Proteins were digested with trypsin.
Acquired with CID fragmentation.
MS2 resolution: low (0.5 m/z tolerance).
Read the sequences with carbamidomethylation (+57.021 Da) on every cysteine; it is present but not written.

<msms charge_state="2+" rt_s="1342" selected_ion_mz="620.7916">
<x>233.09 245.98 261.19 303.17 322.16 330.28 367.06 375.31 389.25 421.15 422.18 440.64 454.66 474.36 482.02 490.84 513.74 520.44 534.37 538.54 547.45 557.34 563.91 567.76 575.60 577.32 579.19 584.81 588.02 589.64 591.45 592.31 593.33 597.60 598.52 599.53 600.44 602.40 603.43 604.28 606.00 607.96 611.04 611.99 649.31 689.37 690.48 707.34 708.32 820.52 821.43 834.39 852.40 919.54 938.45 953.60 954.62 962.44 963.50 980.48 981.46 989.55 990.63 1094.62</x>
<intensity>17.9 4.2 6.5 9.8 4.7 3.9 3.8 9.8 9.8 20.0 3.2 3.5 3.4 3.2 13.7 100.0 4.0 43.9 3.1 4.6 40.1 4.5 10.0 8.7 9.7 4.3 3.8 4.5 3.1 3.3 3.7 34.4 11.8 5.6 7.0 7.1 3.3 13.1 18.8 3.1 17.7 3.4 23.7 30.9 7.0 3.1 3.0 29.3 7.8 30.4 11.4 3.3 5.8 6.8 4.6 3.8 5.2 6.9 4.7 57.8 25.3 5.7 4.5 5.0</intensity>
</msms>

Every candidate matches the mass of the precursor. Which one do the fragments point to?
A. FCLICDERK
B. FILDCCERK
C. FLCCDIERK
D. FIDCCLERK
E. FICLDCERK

Option: E; peptide: FICLDCERK. b and y ions that find a matching peak: 8 for A, 9 for B, 10 for C, 7 for D and 13 for E.

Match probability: 98%
Identified fragments: 303.17 [y2], 592.31 [y4], 707.34 [y5], 820.52 [y6], 980.48 [y7], 490.84 [y7 2+], 547.45 [y8 2+], 261.19 [b2], 421.15 [b3], 534.37 [b4], 649.31 [b5], 938.45 [b7], 1094.62 [b8], 689.37 [y5-H2O], 962.44 [y7-H2O], 233.09 [a2], 611.99 [parent-H2O 2+], 422.18 [b3 13C], 593.33 [y4 13C], 708.32 [y5 13C], 821.43 [y6 13C], 981.46 [y7 13C]